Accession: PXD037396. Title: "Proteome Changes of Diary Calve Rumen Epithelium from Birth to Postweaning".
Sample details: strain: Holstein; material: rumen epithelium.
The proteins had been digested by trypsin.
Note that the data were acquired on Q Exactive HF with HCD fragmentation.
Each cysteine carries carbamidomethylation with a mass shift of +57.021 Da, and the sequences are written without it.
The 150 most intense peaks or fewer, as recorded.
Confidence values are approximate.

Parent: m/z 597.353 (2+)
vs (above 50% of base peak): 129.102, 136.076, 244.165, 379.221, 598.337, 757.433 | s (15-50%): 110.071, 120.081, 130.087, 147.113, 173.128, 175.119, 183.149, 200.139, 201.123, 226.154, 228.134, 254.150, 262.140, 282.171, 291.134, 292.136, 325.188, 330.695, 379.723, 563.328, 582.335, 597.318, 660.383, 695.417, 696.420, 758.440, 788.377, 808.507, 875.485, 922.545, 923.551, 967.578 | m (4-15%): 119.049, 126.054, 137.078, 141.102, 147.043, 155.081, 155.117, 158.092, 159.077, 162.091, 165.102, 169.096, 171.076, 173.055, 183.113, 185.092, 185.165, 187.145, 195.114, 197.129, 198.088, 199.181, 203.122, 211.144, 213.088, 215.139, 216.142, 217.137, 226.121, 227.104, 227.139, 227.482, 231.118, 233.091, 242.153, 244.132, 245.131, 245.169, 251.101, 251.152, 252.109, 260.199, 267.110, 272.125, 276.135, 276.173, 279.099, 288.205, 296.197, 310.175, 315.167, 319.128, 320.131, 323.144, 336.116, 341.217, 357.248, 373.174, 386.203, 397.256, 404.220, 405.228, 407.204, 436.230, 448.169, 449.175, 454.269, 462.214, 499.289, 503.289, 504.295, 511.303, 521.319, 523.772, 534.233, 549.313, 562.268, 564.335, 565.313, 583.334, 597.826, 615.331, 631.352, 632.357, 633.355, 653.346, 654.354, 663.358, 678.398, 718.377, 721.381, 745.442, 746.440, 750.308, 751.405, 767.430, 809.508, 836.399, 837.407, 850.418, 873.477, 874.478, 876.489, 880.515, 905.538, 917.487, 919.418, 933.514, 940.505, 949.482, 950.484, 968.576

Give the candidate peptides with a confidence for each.
1) ASINLLANHLK (prob. 99%)

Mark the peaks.
* 244.165 = a3
* 129.102 = y1-H2O
* 147.113 = y1
* 110.071 = imm H
* 695.417 = y6
* 922.545 = y8
* 582.335 = y5
* 254.150 = b3-H2O
* 808.507 = y7
* 130.087 = y1-NH3
* 923.551 = y8 isotope
* 696.420 = y6 isotope
* 159.077 = b2
* 436.230 = int(LANH)
* 397.256 = y3
* 260.199 = y2
* 809.508 = y7 isotope
* 386.203 = b4
* 315.167 = int(SIN)
* 341.217 = int(INL)
* 565.313 = y5-NH3
* 499.289 = b5
* 511.303 = y4
* 917.487 = b9-NH3
* 583.334 = y5 isotope
* 245.169 = a3 isotope
* 678.398 = y6-NH3

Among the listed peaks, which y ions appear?
y1, y2, y3, y4, y5, y6, y7 and y8.

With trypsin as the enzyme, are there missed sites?
No, none.

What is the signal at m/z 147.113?
m/z 147.113 represents y1, namely the last residue (K), charge 1+.

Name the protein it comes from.
Adenine phosphoribosyltransferase (APRT, Q56JW4), residues 41 to 51.